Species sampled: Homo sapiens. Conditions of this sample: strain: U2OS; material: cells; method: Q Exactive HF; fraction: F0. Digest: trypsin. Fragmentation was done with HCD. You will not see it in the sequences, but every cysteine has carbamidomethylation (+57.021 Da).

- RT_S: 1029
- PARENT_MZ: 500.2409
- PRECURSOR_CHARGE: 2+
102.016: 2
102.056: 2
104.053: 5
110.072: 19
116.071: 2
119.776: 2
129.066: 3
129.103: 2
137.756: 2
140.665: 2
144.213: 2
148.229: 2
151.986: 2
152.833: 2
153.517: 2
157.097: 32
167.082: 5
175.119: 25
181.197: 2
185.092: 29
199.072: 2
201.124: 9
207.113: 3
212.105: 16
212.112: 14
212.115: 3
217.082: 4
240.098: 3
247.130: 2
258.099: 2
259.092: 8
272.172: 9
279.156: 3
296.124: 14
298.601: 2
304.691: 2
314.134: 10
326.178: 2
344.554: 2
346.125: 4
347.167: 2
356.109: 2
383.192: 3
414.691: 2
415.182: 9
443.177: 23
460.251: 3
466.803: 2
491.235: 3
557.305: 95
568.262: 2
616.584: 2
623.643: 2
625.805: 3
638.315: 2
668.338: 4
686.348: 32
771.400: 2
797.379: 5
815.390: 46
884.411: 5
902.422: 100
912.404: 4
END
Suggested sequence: PSEEPLGDR (confident, 99%)
Molecular formula: C41H66N12O17
Precursor error: +0.4 ppm
Intensity explained: 77%
Backbone bonds with an ion: 7 of 8
Protein match: 3'-5' RNA nuclease TATDN2 (TATDN2, Q93075)
Location: 283-291
Observed mass: 998.467 Da
Order not shown by the fragments: G7-D8
What each peak is: imm E = 102.056 | a2 = 157.097 | b2-H2O = 167.082 | y1 = 175.119 | b2 = 185.092 | int. SE-H2O = 199.072 | int. SE = 217.082 | int. EE = 259.092 | y5++ = 279.156 | b3-H2O = 296.124 | b3 = 314.134 | int. SEE = 346.125 | y3 = 347.167 | int. PLGD = 383.192 | a4 = 415.182 | b4 = 443.177 | y4 = 460.251 | precursor-H2O++ = 491.235 | y5 = 557.305 | y6-H2O = 668.338 | y6 = 686.348 | y7-H2O = 797.379 | y7 = 815.390 | y8-H2O = 884.411 | y8 = 902.422